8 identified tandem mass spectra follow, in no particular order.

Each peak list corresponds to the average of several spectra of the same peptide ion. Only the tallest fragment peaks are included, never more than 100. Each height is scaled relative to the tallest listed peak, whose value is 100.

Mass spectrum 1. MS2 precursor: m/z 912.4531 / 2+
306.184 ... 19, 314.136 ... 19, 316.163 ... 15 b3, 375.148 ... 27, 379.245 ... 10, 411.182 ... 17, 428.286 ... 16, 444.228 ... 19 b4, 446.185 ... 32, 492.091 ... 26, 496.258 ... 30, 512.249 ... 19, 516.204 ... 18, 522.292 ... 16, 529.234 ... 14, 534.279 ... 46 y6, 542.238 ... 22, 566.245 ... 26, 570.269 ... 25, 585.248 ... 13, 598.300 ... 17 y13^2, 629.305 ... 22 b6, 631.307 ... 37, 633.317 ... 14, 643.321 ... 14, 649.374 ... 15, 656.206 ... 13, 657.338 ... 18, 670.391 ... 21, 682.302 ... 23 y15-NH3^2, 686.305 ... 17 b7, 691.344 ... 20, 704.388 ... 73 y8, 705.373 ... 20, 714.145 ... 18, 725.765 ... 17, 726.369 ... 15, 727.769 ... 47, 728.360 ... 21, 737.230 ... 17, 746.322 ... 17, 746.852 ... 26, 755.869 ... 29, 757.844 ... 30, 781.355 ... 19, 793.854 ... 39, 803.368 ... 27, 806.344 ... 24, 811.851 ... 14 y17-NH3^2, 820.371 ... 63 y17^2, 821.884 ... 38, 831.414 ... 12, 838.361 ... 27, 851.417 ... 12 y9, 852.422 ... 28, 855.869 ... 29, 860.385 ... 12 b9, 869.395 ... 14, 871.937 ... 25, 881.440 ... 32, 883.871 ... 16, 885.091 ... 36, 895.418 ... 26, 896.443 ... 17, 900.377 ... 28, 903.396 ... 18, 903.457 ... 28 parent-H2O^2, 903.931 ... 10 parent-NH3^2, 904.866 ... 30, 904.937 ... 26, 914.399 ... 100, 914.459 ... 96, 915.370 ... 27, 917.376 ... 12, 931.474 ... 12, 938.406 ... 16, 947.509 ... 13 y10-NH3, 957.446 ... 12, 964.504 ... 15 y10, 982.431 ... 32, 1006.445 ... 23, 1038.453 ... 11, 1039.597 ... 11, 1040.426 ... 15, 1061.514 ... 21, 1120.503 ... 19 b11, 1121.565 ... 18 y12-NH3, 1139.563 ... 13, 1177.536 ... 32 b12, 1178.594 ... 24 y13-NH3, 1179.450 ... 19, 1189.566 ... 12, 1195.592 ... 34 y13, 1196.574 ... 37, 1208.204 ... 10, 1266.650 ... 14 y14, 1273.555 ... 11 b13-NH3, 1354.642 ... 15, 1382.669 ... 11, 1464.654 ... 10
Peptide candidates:
1. AIMQNAGSSLM(+15.99)GIGTATGK (confident)
Bond coverage: 11 of 18

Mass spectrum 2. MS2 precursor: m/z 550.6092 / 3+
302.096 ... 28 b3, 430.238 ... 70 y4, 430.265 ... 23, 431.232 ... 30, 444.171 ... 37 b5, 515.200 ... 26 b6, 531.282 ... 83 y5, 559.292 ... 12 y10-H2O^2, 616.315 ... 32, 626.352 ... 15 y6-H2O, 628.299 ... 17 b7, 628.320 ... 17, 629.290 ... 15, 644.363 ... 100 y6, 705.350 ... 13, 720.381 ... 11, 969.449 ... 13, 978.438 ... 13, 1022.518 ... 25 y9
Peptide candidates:
1. ADDAAAISYQLTPASR (fairly confident)
Bond coverage: 7 of 15

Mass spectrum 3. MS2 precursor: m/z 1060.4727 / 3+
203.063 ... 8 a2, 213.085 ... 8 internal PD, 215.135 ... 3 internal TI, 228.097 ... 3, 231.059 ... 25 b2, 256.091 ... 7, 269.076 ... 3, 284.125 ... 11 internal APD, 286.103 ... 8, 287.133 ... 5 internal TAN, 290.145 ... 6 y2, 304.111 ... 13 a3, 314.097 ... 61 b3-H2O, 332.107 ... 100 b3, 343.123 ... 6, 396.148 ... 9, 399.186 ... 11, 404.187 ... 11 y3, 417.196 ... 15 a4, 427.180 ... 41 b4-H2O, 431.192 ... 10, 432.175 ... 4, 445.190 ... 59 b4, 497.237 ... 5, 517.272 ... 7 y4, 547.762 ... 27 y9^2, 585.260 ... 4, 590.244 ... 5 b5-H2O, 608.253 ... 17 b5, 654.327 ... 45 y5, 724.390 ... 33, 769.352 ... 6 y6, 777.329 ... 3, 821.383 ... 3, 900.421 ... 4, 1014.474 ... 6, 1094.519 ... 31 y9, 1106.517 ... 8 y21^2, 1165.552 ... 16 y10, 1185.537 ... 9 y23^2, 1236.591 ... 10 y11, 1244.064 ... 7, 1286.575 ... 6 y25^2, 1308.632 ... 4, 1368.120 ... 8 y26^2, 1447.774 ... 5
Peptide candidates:
1. DDTIYSDGTANLDTGADFAAAPDIDHLNDR (fairly confident)
Bond coverage: 14 of 29

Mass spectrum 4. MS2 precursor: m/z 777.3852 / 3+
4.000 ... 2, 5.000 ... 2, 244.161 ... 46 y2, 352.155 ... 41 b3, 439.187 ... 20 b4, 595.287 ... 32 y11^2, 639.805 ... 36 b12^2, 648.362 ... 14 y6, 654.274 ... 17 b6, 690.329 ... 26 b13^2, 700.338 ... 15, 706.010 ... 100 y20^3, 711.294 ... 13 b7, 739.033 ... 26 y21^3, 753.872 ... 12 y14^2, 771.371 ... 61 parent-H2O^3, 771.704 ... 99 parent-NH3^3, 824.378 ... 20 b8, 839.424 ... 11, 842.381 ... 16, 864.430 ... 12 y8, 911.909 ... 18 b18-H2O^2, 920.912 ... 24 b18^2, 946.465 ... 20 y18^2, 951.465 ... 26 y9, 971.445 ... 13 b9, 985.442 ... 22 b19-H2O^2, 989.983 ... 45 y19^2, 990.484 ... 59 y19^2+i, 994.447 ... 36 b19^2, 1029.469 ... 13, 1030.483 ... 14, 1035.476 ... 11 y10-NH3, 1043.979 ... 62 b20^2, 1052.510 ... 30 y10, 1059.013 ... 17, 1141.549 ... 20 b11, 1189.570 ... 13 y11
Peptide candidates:
1. DVHSNTGIFGIHTSTDASFVPK (confident)
Bond coverage: 16 of 21

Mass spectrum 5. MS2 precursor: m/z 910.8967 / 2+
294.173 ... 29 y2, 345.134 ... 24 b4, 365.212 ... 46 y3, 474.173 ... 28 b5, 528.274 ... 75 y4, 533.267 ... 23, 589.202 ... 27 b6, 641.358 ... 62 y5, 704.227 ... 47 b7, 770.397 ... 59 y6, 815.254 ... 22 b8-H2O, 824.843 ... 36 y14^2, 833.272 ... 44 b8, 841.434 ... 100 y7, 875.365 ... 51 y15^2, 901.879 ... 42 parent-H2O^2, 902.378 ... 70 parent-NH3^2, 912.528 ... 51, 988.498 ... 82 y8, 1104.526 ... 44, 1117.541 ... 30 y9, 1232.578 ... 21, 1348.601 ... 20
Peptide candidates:
1. ATGDEDDEFAELYAFK (confident)
Bond coverage: 13 of 15

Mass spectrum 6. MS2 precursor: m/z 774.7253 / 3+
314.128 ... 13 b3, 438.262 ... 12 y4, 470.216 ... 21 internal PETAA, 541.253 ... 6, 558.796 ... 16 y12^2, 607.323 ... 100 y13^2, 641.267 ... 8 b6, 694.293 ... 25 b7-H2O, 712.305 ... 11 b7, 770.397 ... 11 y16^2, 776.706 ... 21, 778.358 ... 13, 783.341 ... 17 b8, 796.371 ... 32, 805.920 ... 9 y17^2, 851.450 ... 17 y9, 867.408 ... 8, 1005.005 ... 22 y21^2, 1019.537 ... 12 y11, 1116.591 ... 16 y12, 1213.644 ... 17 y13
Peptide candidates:
1. (+42.01)-AEAPETAAPTQPPPAPAASSPPPK (fairly confident)
Bond coverage: 9 of 23

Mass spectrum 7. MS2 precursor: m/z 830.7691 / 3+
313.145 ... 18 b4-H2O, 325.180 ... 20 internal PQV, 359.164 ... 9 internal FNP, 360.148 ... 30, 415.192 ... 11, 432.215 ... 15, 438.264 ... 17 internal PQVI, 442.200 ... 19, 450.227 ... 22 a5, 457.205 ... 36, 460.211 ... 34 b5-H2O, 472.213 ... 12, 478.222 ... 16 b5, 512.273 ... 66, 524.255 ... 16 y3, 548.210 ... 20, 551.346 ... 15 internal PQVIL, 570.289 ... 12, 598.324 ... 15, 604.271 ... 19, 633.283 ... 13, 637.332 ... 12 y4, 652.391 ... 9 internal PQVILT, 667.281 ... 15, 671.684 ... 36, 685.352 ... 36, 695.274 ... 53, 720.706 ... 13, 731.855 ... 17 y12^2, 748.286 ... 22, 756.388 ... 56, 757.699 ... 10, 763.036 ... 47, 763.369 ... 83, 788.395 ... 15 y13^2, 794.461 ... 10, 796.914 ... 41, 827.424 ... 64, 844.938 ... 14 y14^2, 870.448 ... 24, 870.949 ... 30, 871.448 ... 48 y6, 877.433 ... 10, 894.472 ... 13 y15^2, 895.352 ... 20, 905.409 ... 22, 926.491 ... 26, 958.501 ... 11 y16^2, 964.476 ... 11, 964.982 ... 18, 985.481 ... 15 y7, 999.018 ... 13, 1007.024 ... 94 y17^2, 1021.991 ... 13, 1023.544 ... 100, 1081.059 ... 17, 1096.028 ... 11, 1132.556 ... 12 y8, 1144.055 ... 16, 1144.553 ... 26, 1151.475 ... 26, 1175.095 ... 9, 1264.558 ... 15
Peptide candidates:
1. AATSFPQVILTAASFNPHLWYR (confident)
Bond coverage: 11 of 21

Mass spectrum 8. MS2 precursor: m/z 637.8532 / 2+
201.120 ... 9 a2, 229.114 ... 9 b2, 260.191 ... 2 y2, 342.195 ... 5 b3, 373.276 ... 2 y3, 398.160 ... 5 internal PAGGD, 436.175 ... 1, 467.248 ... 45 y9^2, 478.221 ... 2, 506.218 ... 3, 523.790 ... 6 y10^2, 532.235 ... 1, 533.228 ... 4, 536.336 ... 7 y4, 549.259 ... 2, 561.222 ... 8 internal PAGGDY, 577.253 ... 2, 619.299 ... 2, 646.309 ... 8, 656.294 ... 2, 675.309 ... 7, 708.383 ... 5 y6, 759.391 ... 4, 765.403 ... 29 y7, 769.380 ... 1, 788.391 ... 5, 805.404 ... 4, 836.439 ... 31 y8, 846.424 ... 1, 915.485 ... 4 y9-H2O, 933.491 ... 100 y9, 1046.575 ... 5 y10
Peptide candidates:
1. DLLPAGGDYLLK (confident)
Bond coverage: 8 of 11

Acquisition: Derived from Zea mays. Fragmentation method: CID.